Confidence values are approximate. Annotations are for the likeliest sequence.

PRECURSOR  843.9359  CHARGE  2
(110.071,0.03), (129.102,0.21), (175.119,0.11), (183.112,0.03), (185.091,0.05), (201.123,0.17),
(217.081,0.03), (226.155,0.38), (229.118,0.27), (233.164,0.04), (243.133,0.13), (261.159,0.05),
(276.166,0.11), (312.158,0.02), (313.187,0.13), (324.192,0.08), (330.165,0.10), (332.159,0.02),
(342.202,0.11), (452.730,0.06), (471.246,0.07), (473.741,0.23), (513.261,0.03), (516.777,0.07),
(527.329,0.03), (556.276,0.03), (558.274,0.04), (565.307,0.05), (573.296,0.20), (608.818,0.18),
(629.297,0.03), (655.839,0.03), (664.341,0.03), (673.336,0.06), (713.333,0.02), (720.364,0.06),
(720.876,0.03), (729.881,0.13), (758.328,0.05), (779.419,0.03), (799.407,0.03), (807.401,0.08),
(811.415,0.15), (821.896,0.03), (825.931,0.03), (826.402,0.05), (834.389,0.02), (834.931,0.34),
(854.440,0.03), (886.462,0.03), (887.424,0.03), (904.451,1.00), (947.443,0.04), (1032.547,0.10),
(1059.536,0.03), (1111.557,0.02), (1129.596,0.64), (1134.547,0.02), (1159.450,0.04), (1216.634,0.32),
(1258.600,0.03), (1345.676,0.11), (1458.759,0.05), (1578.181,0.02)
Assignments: 175.119 y1; 185.091 internal-SP; 201.123 a2; 217.081 internal-ES; 226.155 internal-PK; 229.118 b2; 243.133 internal-LE; 276.166 y2; 313.187 internal-SPK; 324.192 b3-H2O; 330.165 internal-LES; 332.159 internal-PSF; 342.202 b3; 452.730 y8++; 471.246 b4; 516.777 y9++; 556.276 y5-NH3; 558.274 b5; 565.307 y10++; 573.296 y5; 608.818 y11++; 664.341 y12-H2O++; 673.336 y12++; 720.364 y6; 720.876 y13-H2O++; 729.881 y13++; 779.419 y14++; 807.401 y7; 834.931 precursor-H2O++; 887.424 y8-NH3; 904.451 y8; 1032.547 y9; 1129.596 y10; 1216.634 y11; 1345.676 y12; 1458.759 y13
Sequence: EVLESPKPSFPAETR
Confidence: very high
Modifications: none
Elemental formula: C75H119N19O25
Monoisotopic mass: 1685.8625 Da
Backbone bonds with an ion: 12 of 14
Neutral mass: 1685.857 Da

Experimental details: The sample: run type: standard. Fragmented using HCD. Sample: chemically synthesised peptides.